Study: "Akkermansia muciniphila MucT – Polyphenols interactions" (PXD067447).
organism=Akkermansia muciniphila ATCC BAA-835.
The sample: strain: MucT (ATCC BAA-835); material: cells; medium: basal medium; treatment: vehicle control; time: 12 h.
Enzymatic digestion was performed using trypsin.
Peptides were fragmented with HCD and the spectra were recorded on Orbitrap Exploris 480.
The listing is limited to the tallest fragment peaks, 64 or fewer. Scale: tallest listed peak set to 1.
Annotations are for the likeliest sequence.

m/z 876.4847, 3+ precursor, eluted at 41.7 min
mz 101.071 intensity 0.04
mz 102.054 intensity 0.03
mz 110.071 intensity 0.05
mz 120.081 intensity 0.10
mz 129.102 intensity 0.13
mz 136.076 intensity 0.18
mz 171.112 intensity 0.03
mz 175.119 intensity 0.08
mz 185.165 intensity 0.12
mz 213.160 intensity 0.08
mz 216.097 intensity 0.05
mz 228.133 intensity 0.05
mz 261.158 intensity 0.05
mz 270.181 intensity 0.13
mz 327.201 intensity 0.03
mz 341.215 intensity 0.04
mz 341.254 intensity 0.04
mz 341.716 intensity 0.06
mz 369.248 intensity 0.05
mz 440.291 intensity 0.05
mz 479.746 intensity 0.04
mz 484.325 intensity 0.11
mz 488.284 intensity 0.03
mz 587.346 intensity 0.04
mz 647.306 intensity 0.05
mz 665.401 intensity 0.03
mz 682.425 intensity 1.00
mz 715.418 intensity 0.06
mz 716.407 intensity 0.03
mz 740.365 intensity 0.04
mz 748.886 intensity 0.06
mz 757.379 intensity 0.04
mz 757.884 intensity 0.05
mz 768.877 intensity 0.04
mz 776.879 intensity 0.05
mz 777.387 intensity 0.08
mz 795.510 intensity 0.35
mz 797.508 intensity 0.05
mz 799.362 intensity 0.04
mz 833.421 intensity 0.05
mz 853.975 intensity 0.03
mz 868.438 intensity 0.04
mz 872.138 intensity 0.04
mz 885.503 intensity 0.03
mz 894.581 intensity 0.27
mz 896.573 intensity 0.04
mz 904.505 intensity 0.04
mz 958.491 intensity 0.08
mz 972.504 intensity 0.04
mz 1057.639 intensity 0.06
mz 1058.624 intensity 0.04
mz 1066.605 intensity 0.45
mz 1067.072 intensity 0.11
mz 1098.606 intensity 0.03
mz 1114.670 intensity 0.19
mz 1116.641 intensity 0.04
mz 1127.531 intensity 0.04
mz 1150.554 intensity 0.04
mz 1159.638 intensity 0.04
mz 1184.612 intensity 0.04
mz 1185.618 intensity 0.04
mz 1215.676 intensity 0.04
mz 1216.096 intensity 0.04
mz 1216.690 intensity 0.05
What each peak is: 175.12 y1 | 484.33 y4 | 682.43 y6 | 341.72 y6++ | 795.51 y7 | 894.58 y8 | 1057.64 y9 | 1114.67 y10 | 213.16 b2 | 270.18 b3 | 369.25 b4 | 440.29 b5 | 587.35 b6 | 715.42 b7 | 665.40 y6-NH3 | 185.17 a2 | 341.25 a4 | 171.11 int IG | 216.10 int NT | 228.13 int LN | 101.07 imm(Q) | 120.08 imm(F) | 136.08 imm(Y)
Best match: VIGVAFQGLNNANNTGYVIPTPVIR [99%]
Modifications: none | Elemental formula: C119H191N33O34 | Mass error: +3.5 ppm | Bond coverage: 13 of 24 | Precursor neutral mass: 2626.432 Da